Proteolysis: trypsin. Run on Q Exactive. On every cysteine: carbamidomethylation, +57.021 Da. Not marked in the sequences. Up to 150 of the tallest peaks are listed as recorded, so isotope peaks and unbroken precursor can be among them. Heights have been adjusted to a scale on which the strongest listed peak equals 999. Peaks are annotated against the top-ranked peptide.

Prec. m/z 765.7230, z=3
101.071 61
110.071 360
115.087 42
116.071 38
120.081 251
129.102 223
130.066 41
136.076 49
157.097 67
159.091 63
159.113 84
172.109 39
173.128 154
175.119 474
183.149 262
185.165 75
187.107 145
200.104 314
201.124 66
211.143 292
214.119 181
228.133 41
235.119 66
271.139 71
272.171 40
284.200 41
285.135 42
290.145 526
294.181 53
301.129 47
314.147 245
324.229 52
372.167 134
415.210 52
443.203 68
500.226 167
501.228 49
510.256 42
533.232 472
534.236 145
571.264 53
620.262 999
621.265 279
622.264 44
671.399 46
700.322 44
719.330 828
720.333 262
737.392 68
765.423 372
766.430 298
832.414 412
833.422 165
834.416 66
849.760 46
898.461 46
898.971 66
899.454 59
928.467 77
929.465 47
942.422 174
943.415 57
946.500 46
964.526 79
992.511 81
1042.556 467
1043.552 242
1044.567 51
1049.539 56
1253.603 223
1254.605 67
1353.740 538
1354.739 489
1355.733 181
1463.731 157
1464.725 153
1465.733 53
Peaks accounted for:
y1+ +R 175.12
y2+ +D 290.15
y5+ +GAD 533.23
y6+ +S 620.26
y7+ +V 719.33
y8+ +I 832.41
y10+ +PL 1042.56
y13+ +PTL 1353.74
y17++ 898.46
b2+ +(carb)-GV 200.10
b3+ +N 314.15
b4+ +W 500.23
b5+ +A 571.26
b8+ +SFH 942.42
b11+ +PTL 1253.60
b13+ +PL 1463.73
y9-NH3+ 928.47
y14-NH3++ 737.39
a2+ 172.11
int. VS-CO 159.11
int. LP-CO 183.15
int. VS 187.11
int. LP 211.14
int. VN 214.12
int. HP 235.12
int. FH 285.14
int. NW 301.13
int. LPL 324.23
int. NWA 372.17
int. ASFH 443.20
immonium H 110.07
immonium F 120.08
immonium W 159.09
b4+ isotope 501.23
y5+ isotope 534.24
y6+ isotope 621.27
y6+ 2nd isotope 622.26
y7+ isotope 720.33
y8+ isotope 833.42
y9-NH3+ isotope 929.47
y10+ isotope 1043.55
b11+ isotope 1254.61
y13+ isotope 1354.74
y13+ 2nd isotope 1355.73
b13+ isotope 1464.73
b13+ 2nd isotope 1465.73
Possible sequences: {"(carb)-GVNWASFHPTLPLIVSGADDR": "85%"}
Modifications: carbamylation on the N-terminus; Elemental formula: C103H155N29O31; Monoisotopic mass: 2294.1444 Da; Precursor mass error: +1.2 ppm; Bond coverage: 12 of 20; Observed mass: 2294.147 Da